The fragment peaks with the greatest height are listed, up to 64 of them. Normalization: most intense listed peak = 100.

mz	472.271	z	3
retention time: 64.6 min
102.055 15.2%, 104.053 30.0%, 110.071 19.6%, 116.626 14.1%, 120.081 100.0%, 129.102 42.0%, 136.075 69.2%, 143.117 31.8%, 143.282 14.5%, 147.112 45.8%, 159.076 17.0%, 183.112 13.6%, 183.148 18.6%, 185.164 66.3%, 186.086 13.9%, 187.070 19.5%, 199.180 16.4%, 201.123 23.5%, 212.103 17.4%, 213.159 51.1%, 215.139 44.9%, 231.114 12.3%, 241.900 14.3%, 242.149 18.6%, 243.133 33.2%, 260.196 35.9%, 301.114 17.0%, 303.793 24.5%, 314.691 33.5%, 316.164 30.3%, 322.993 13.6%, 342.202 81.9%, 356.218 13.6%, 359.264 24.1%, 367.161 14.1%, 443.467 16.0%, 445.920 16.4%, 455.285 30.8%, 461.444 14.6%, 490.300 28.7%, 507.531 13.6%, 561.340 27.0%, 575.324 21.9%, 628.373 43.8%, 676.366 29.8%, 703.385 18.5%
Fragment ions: imm(E) 102.055 | imm(M) 104.053 | y1-H2O 129.102 | y1 147.112 | a2 185.164 | b2 213.159 | y2 260.196 | internal-NAD 301.114 | b3 342.202 | internal-LEI 356.218 | y3 359.264 | b4 455.285 | y4 490.300 | y5 561.340 | y6 676.366
Best hit: VLEIVNADAMVIK (confident, 99%)
PTMs: none; Monoisotopic mass: 1413.7901 Da; Cleavages seen: 9 of 12; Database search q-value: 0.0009; Observed mass: 1413.791 Da; Residues the ladder does not order: V1-L2, V5-A7

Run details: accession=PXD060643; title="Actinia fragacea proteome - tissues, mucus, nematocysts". Organism: Actinia fragacea. Protease used: trypsin. MS used: Q Exactive HF.